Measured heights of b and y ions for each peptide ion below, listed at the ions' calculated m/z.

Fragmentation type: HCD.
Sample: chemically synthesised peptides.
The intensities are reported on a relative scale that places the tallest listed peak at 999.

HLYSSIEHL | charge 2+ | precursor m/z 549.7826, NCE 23
* 132.102, 7 = y1
* 251.150, 786 = b2
* 269.161, 264 = y2
* 398.203, 64 = y3
* 414.214, 89 = b3
* 484.235, 647 = b8^2
* 501.246, 15 = b4
* 511.287, 16 = y4
* 588.278, 18 = b5
* 598.320, 42 = y5
* 685.352, 149 = y6
* 701.362, 41 = b6
* 830.404, 488 = b7
* 848.415, 999 = y7
* 961.499, 279 = y8

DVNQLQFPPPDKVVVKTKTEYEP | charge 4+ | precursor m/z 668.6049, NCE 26
* 116.071, 771 = y1
* 215.103, 462 = b2
* 329.146, 166 = b3
* 457.204, 140 = b4
* 570.288, 106 = b5
* 609.668, 409 = y16^3
* 658.691, 138 = y17^3
* 739.072, 190 = y19^3
* 781.758, 247 = y20^3
* 819.772, 830 = y21^3
* 865.472, 568 = y15^2
* 913.999, 999 = y16^2
* 987.533, 326 = y17^2
* 1051.562, 173 = y18^2
* 1108.104, 161 = y19^2

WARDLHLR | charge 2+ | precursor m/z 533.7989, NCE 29
* 175.119, 999 = y1
* 288.203, 73 = y2
* 390.201, 299 = b6^2
* 446.743, 63 = b7^2
* 529.252, 479 = b4
* 538.346, 537 = y4
* 653.373, 197 = y5
* 779.395, 264 = b6
* 892.479, 408 = b7